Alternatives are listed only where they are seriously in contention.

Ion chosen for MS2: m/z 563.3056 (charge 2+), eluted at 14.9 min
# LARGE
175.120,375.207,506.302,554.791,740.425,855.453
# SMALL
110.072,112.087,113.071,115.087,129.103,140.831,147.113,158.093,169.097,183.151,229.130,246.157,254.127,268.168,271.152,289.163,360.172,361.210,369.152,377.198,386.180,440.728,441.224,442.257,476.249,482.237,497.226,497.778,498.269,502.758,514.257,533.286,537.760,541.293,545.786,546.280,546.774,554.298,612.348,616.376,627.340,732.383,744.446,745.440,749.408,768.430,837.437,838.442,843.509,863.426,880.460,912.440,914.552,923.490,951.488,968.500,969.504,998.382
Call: NRDLLHMAR (0.99)
Calculated monoisotopic mass: 1124.5873 Da
Error: +8.3 ppm
Bonds covered: 7 of 8
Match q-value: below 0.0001
Protein match: Flagellar biosynthesis protein FlhF (SAMN02745219_01568, A0A1M6FVQ5)
Residues: 346-354
Precursor neutral mass: 1124.597 Da
Residues the ladder does not order: N1-R2
Ions assigned: precursor-NH3++ at 554.791, y1+ at 175.120, y7+ at 855.453, b6++ at 375.207, y6+ at 740.425, b8+ at 951.488, precursor-H2O++ at 554.298, b5+ at 612.348, y4+ at 514.257, b3+ at 386.180, y5+ at 627.340, H immonium at 110.072, a8+ at 923.490, b7++ at 440.728, b6+ at 749.408, b2-NH3+ at 254.127, b3-NH3+ at 369.152, b8++ at 476.249, b2+ at 271.152, y3+ at 377.198, y2+ at 246.157, y3-NH3+ at 360.172, b4-NH3+ at 482.237, b6-NH3+ at 732.383, y2-NH3+ at 229.130, y1-NH3+ at 158.093, R-NH3 immonium at 112.087, y7-H2O+ at 837.437, b7-NH3+ at 863.426, y4-NH3+ at 497.226

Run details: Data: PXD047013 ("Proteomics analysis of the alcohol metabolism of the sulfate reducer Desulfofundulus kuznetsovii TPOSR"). Source organism: Desulfofundulus sp. TPOSR. The protein sample was treated with trypsin for digestion. Fragmentation was carried out by HCD, with Orbitrap Exploris 480 as the instrument.